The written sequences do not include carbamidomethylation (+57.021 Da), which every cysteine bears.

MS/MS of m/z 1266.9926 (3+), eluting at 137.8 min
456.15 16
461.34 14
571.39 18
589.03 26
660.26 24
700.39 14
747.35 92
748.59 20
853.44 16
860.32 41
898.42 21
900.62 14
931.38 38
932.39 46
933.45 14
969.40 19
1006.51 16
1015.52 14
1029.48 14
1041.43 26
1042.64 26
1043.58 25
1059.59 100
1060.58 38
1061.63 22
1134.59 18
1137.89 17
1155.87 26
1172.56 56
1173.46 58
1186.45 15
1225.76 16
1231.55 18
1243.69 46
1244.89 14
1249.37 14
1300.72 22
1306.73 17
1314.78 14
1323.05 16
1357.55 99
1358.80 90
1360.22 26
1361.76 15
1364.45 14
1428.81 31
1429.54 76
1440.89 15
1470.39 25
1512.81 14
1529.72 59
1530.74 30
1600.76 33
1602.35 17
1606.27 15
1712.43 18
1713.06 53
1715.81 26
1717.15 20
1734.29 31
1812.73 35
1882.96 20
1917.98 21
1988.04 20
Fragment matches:
  461.34 y(5)
  589.03 y(6)
  660.26 y(7)
  747.35 y(8)
  860.32 y(9)
  931.38 y(10)
  1059.59 y(11)
  1172.56 y(12)
  1243.69 y(13)
  1300.72 y(14)
  1357.55 y(15)
  1428.81 y(16)
  1529.72 y(17)
  1600.76 y(18)
  1715.81 y(19)
  1988.04 y(22)
  1364.45 y(29)++
  1882.96 b(18)
  1470.39 b(30)++
  1606.27 b(33)++
  1041.43 y(11)-H2O
  1361.76 b(28)-H2O++
  1186.45 b(11) or y(26)++
  1713.06 y(36)++ or b(16)
  1060.58 y(11) isotope
  1530.74 y(17) isotope
Peptide call: IMENALTANNNKIDAVVASNDATAGGAIQALSAQGLSGK (0.99)
Elemental formula: C158H268N48O58S | Monoisotopic mass: 3797.9218 Da | Precursor mass error: +9.0 ppm | Intensity explained: 52% | Backbone bonds with an ion: 18 of 38 | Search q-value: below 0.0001 | Precursor neutral mass: 3797.956 Da

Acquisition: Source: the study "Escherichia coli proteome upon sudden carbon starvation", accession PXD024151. Sample from Escherichia coli. The sample: material: cells. Peptides were generated by digestion with trypsin. The fragmentation method was CID, and the measurements were made on LTQ Orbitrap Elite. Fragment masses are of low resolution, good to about 0.5 m/z.